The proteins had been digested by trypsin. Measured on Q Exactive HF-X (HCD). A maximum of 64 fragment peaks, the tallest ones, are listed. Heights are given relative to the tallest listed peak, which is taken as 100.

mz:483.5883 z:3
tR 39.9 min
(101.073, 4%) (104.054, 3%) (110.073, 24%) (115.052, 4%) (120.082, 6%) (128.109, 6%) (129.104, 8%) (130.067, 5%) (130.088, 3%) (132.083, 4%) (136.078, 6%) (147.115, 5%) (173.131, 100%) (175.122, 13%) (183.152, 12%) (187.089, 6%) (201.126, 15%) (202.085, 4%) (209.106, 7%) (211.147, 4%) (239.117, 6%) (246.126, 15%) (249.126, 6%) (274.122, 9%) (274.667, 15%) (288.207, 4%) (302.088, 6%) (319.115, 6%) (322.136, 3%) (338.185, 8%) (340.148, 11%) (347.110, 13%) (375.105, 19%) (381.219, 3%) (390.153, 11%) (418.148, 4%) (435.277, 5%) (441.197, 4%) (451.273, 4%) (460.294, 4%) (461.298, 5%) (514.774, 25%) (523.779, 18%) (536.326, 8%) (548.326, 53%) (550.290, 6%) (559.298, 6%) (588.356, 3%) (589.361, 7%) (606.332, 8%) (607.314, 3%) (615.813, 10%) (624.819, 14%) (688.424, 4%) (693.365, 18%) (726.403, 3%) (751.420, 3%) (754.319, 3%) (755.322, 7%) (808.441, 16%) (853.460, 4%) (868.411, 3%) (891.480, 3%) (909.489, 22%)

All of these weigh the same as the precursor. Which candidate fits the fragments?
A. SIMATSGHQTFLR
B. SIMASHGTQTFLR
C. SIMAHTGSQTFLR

Answer: C (SIMAHTGSQTFLR).

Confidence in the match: very high
Peak labels: y1 = 175.12, y2 = 288.21, y3 = 435.28, y4 = 536.33, y6 = 751.42, y7 = 808.44, y8 = 909.49, y9++ = 523.78, y10++ = 559.30, y11++ = 624.82, b2 = 201.13, y8-H2O = 891.48, y9-H2O++ = 514.77, y10-H2O++ = 550.29, y11-H2O++ = 615.81, a2 = 173.13, int AH = 209.11, int HT = 239.12, int TF = 249.13, int MAH = 340.15, int MAHT = 441.20, imm Q = 101.07, imm M = 104.05, imm H = 110.07, imm F = 120.08